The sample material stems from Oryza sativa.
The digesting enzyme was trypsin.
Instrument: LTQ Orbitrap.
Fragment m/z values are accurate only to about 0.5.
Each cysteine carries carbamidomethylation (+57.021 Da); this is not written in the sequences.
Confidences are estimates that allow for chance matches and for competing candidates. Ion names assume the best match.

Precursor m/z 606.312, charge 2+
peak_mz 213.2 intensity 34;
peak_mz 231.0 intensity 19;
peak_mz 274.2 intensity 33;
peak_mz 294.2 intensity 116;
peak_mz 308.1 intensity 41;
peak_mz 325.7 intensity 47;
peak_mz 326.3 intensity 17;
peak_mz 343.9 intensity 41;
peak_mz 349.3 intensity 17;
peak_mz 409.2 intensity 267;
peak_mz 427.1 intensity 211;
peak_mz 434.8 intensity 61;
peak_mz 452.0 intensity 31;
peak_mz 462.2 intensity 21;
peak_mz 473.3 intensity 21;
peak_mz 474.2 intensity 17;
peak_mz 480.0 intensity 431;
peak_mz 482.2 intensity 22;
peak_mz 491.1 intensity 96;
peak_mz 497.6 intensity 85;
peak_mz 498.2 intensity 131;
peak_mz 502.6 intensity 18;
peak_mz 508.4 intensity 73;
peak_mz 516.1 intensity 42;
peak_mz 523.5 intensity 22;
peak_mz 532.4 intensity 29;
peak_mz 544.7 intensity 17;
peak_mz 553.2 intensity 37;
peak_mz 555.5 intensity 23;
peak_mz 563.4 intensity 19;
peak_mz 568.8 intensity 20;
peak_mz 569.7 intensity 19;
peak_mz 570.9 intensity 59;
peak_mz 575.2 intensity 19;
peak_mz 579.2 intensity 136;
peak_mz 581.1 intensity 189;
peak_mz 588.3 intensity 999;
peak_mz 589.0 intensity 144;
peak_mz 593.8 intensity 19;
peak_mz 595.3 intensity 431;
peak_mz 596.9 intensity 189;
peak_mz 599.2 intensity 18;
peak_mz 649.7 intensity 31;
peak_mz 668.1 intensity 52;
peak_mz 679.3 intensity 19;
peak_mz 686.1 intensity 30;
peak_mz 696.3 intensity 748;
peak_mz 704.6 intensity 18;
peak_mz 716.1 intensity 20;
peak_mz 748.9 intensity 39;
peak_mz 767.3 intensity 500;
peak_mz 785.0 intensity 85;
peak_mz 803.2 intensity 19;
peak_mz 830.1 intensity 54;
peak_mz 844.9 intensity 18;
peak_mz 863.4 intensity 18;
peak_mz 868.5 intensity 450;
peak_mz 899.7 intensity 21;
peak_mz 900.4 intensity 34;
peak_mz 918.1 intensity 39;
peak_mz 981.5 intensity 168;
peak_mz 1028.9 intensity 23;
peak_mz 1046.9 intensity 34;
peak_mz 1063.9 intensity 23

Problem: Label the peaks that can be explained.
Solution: 294.2 (y2); 409.2 (y3); 508.4 (y4); 595.3 (y5); 696.3 (y6); 767.3 (y7); 868.5 (y8); 434.8 (y8^2+); 981.5 (y9); 516.1 (b5); 213.2 (b2-H2O); 427.1 (b4-H2O); 498.2 (b5-H2O); 900.4 (b9-H2O); 491.1 (y4-NH3 or y9^2+)

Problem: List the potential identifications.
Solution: ETITATSVDFK
Conf.: 0.99

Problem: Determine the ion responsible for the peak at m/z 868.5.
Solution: m/z 868.5 is y8: the last 8 residues (TATSVDFK), charge 1+.

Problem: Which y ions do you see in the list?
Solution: y2, y3, y4, y5, y6, y7, y8 and y9.

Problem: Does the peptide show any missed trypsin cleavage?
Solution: None present.

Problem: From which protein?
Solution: Survival protein SurE-like phosphatase/nucleotidase domain-containing protein (OsJ_03208, A2ZX36), residues 116 to 126; number of other genes with the same peptide: 1.